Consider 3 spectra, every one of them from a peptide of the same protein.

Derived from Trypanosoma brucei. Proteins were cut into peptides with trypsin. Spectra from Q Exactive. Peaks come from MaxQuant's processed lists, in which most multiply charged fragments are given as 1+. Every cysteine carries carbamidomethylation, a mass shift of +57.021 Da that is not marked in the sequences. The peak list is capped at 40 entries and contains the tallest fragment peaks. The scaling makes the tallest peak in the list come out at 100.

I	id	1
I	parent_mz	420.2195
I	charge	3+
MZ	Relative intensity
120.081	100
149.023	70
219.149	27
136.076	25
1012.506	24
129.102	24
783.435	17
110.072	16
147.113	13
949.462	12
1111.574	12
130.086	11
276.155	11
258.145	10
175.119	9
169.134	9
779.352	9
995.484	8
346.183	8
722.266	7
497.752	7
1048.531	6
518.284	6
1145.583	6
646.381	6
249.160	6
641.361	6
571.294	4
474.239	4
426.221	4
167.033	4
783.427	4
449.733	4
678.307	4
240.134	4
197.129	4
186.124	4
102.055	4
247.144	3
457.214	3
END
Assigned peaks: 120.081 -> F immonium, 219.149 -> a2+, 1012.506 -> y8+, 129.102 -> y1-H2O+, 783.435 -> y6+, 110.072 -> H immonium, 147.113 -> y1+, 1111.574 -> y9+, 130.086 -> y1-NH3+, 276.155 -> y2+, 258.145 -> y2-H2O+, 995.484 -> y8-NH3+, 497.752 -> y8-H2O++, 518.284 -> y4+, 646.381 -> y5+, 449.733 -> y7++, 102.055 -> E immonium, 247.144 -> b2+
Sequences that fit:
1. FVNDHKLEEK: near certain, 99%

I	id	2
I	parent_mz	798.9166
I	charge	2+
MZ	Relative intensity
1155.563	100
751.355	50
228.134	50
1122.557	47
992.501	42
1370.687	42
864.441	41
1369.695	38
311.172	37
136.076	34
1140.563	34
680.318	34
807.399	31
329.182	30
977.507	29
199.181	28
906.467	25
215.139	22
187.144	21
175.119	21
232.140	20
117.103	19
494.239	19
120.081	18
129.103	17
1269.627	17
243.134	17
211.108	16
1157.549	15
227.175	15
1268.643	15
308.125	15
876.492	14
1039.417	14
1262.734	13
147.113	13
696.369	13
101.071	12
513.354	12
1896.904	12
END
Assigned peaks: 1155.563 -> y9+, 751.355 -> y6+, 228.134 -> b2+, 992.501 -> y8+, 1370.687 -> y11+ M+1, 864.441 -> y7+, 1369.695 -> y11+, 311.172 -> b3-H2O+, 136.076 -> Y immonium, 680.318 -> y5+, 329.182 -> b3+, 215.139 -> int TI, 187.144 -> int TI-CO, 175.119 -> y1+, 494.239 -> y4+, 211.108 -> b2-NH3+, 1268.643 -> y10+, 101.071 -> Q immonium
Sequences that fit:
1. VQTIYQLAWTMSR: near certain, 99%

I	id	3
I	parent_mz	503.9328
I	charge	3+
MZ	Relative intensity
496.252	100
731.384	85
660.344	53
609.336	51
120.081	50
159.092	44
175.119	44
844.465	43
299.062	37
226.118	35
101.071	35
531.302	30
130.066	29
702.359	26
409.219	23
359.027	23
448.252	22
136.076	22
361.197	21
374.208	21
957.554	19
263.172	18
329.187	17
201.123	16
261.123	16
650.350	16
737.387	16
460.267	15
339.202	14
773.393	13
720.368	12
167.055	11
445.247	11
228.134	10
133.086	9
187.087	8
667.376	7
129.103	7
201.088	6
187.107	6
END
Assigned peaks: 496.252 -> y4+, 609.336 -> y5+, 120.081 -> F immonium, 159.092 -> W immonium, 175.119 -> y1+, 101.071 -> Q immonium, 702.359 -> b6+, 409.219 -> y3+, 136.076 -> Y immonium, 374.208 -> int PYL, 737.387 -> y6+, 773.393 -> b7+, 720.368 -> y6-NH3+, 445.247 -> b4+
Sequences that fit:
1. APYLAWAQLSSFR: near certain, 99%

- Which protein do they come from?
  Post-transcriptional regulator MKT1 (MKT1, Q587E3).

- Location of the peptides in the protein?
  FVNDHKLEEK (14-23), APYLAWAQLSSFR (174-186), VQTIYQLAWTMSR (403-415).

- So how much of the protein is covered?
  The peptides include 36 of the 735 residues of the protein (5%).